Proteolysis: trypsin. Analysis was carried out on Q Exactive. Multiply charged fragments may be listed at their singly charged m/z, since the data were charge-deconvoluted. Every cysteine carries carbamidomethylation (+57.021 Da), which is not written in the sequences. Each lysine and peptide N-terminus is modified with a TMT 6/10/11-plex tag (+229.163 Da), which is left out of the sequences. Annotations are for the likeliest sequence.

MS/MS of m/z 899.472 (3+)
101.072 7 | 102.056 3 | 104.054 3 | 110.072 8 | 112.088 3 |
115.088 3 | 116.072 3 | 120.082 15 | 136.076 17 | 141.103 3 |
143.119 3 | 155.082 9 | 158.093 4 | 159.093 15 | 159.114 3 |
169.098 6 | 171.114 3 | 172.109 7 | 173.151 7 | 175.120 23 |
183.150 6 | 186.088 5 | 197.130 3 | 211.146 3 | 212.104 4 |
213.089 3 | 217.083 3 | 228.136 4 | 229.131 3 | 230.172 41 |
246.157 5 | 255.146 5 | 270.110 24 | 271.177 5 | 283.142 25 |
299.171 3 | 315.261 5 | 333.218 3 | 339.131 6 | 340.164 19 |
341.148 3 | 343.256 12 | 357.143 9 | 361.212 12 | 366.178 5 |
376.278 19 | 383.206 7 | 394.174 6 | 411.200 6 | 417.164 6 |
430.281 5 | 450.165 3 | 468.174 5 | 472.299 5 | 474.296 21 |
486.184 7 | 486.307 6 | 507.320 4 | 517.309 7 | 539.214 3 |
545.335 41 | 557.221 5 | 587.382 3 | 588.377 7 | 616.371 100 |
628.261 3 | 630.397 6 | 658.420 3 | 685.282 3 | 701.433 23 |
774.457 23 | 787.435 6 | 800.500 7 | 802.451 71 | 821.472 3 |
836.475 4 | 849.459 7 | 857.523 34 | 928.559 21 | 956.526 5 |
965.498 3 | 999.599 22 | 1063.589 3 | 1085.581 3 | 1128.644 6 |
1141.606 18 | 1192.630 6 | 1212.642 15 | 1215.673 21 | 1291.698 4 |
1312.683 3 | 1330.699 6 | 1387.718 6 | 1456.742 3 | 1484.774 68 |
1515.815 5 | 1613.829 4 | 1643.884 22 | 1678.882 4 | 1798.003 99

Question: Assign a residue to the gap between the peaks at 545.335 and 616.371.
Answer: Gap 71.036: alanine (A), residue mass 71.037.

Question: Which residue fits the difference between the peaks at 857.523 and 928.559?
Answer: The spacing comes out at 71.036. That corresponds to alanine (A), residue mass 71.037.

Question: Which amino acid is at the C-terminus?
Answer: It is arginine (R).

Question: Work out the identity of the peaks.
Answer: {"175.120": "y1", "430.281": "y4", "517.309": "y5", "630.397": "y6", "701.433": "y7", "800.500": "y8", "857.523": "y9", "928.559": "y10", "999.599": "y11", "1128.644": "y12", "1215.673": "y13", "1330.699": "y14", "1387.718": "y15", "1484.774": "y16", "361.212": "b1", "474.296": "b2", "545.335": "b3", "616.371": "b4", "802.451": "b5", "956.526": "b7", "1141.606": "b9", "1212.642": "b10", "158.093": "y1-NH3", "271.177": "y2-NH3", "1312.683": "y14-H2O", "1291.698": "b11-H2O", "333.218": "a1", "588.377": "a4", "774.457": "a5", "141.103": "AP-CO internal", "143.119": "VA-CO internal", "155.082": "PG internal", "169.098": "AP internal", "171.114": "VA internal", "186.088": "GQ internal", "217.083": "SE internal", "228.136": "AGV internal", "270.110": "PGD internal", "283.142": "PGQ internal", "299.171": "AAGV internal", "340.164": "PGQG internal", "341.148": "APGD internal", "357.143": "PGDS internal", "411.200": "PGQGA internal", "486.184": "PGDSE internal", "557.221": "PGDSEA internal", "101.072": "immonium Q", "102.056": "immonium E", "104.054": "immonium M", "112.088": "immonium R-NH3", "159.093": "immonium W", "230.172": "intact tag"}

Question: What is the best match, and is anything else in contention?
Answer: MLAAWPGQGAPGDSEAAGVALSAALR, very strong, 99%

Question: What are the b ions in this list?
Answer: b1, b2, b3, b4, b5, b7, b9 and b10.

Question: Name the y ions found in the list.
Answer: y1, y4, y5, y6, y7, y8, y9, y10, y11, y12, y13, y14, y15 and y16.

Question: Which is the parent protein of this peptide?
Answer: Hydrolase (H16_B0515, Q0K3W2), residues 245 to 270.